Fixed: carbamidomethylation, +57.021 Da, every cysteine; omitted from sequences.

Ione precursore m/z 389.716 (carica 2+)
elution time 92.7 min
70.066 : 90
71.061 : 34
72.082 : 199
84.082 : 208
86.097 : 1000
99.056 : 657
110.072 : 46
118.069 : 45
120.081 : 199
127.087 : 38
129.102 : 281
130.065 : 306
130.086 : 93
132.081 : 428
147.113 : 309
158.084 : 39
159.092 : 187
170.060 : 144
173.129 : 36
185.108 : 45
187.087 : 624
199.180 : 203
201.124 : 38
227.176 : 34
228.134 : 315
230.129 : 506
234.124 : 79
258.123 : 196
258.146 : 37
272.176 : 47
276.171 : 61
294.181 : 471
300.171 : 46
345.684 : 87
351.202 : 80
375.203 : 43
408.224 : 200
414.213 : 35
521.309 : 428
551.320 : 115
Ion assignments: 230.129 (a2+) | 294.181 (y2+) | 521.309 (y5+) | 228.134 (internal GVA) | 147.113 (y1+) | 129.102 (y1-H2O+) | 84.082 (imm(K-NH3)) | 72.082 (imm(V)) | 120.081 (imm(F)) | 258.123 (b2+) | 159.092 (imm(W)) | 130.086 (y1-NH3+) | 345.684 (y6-NH3++) | 276.171 (y2-H2O+) | 375.203 (internal GVAF) | 414.213 (b4+)
Top hit: AWGVAFK (95%)
Chemical formula: C39H55N9O8; Calculated monoisotopic mass: 777.4174 Da; Intensity explained: 45%; Bond coverage: 4 of 6; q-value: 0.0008

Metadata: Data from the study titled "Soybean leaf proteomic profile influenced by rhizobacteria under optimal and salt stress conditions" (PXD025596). Organism of origin: Glycine max. Experimental condition: material: leaf; setting: growth chamber, vermiculite; time: 28 days after planting. For digestion, trypsin was used. These spectra were measured on Q Exactive HF.